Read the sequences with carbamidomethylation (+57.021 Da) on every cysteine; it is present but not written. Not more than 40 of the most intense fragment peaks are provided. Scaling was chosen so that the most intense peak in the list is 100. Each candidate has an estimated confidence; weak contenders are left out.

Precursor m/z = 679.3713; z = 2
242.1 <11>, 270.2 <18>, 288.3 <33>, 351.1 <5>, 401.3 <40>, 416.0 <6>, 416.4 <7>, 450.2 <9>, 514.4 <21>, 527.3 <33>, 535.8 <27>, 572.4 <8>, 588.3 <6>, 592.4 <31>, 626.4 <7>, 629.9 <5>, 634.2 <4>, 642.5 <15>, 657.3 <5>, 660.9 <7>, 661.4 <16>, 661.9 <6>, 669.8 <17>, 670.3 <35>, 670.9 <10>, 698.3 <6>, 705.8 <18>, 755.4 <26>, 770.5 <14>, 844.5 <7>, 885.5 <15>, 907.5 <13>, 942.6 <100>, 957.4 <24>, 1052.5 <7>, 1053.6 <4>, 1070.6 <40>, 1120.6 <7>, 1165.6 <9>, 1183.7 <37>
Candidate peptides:
1. SSLQGDQQLLIR (confidence 0.99)
Modifications: none
Chemical formula: C57H100N18O20
Calculated monoisotopic mass: 1356.7361 Da
Precursor mass error: -5.9 ppm
Organism: Prymnesium parvum
Order not fixed by the main ion series: I11-R12
Fragment ions:
- y(8), 942.6
- y(3), 401.3
- y(9), 1070.6
- y(10), 1183.7
- parent-H2O++, 670.3
- y(2), 288.3
- y(10)++, 592.4
- y(9)++, 535.8
- b(9), 957.4
- y(4), 514.4
- b(3)-H2O, 270.2
- y(5), 642.5
- y(7), 885.5
- y(6), 770.5
- b(11)-H2O, 1165.6
- b(4), 416.4
- b(8), 844.5
- b(7)-H2O, 698.3
- b(6), 588.3

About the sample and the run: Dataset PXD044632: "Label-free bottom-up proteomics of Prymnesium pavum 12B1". Source species: Prymnesium parvum. Sample details: strain: 12B1; material: lyophilized cell pellet; extract: tryptic peptides (urea/SDS lysate). The enzyme used for digestion was trypsin. Acquisition: CID on Orbitrap Fusion. Fragments were measured at unit resolution, so match them within 0.5 m/z.